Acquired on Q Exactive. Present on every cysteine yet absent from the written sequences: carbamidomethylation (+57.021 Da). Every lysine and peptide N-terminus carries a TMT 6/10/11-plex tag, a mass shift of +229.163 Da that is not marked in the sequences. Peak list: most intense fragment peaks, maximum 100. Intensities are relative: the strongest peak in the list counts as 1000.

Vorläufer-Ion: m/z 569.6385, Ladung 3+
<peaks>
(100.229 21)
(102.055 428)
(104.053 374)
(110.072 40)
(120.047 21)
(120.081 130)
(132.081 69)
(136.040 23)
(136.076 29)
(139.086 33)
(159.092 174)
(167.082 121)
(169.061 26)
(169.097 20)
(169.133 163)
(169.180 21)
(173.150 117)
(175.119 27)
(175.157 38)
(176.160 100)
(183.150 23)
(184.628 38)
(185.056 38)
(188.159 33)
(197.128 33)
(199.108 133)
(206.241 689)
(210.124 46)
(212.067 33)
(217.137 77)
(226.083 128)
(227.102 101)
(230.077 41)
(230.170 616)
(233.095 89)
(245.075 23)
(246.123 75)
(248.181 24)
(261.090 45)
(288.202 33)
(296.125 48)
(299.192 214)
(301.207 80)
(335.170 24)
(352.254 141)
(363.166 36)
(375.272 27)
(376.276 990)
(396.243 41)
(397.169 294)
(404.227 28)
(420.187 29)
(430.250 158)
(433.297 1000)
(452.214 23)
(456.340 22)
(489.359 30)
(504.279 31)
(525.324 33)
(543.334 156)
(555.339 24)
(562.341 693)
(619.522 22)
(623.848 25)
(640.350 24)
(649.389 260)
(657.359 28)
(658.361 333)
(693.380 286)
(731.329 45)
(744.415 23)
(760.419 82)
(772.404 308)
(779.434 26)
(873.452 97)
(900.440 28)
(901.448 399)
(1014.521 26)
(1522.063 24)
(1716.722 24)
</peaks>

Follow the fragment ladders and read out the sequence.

The precursor is at m/z 569.6385, its charge is 3+, and its neutral mass is 1705.894 Da.

y ions: C-terminus first, starting mass water plus a proton (19.018):
y1 376.276: +357.258 = K(+229.16)
y2 433.297: +57.021 = G
y3 562.341: +129.044 = E
y4 693.380: +131.039 = M
Gap between the last y ion and the whole peptide (MH+): 1013.52 = an unresolved gap

b ladder as read from the N-terminus, with a proton (1.007) as the base:
b1 301.207: +300.200 = A with the terminal +229.16
b2 430.250: +129.043 = E
b3 543.334: +113.084 = L/I
b4 658.361: +115.027 = D
b5 772.404: +114.043 = N
b6 901.448: +129.044 = E
b7 1014.521: +113.073 = L/I

matched_peptide = AELDNELMEGK; calculated_mass = 1705.896 Da. Caveat: nothing in these steps tells L from I.

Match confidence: 0.99
Marked peaks: 102.055: imm E; 104.053: imm M; 230.077: internal DN; 230.170: cleaved tag; 233.095: internal ME-CO; 261.090: internal ME; 301.207: b1; 376.276: y1; 430.250: b2; 433.297: y2; 525.324: b3-H2O; 543.334: b3; 562.341: y3; 640.350: b4-H2O; 658.361: b4; 693.380: y4; 744.415: a5; 772.404: b5; 873.452: a6; 901.448: b6; 1014.521: b7